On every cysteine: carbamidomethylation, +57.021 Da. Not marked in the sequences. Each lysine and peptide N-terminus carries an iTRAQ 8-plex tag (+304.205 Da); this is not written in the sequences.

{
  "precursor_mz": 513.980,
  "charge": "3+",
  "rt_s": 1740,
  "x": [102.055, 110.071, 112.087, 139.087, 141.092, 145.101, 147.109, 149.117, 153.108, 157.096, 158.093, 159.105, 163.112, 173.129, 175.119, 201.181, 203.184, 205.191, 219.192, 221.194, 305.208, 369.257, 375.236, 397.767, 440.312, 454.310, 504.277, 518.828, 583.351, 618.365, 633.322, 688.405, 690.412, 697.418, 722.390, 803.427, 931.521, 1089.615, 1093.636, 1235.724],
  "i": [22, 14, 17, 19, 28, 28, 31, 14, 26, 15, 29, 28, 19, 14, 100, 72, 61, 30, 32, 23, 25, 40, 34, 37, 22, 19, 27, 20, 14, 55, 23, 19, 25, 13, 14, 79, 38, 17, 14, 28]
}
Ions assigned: 175.12 = y1 +R | 375.24 = y3 +SL | 504.28 = y4 +E | 633.32 = y5 +E | 803.43 = y7 +GI | 369.26 = b1++ +K | 397.77 = b2++ +G | 454.31 = b3++ +I | 518.83 = b4++ +E | 583.35 = b5++ +E | 158.09 = y1-NH3 | 1235.72 = b6-NH3 | 618.37 = b6-NH3++ | 102.06 = imm. E | 112.09 = imm. R-NH3
Possible sequences:
1) KGIEESLR: 99%
Modifications: only the fixed ones; Molecular formula: C53[13C]14H118N18[15N]2O20; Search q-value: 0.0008; Order not shown by the fragments: S6-L7

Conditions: The sample material stems from Capra hircus. Sample conditions: strain: Anhui white goat; material: ovary; itraq mix: prepubertal and pubertal ovaries. The digest was prepared with trypsin. Acquired on Q Exactive HF.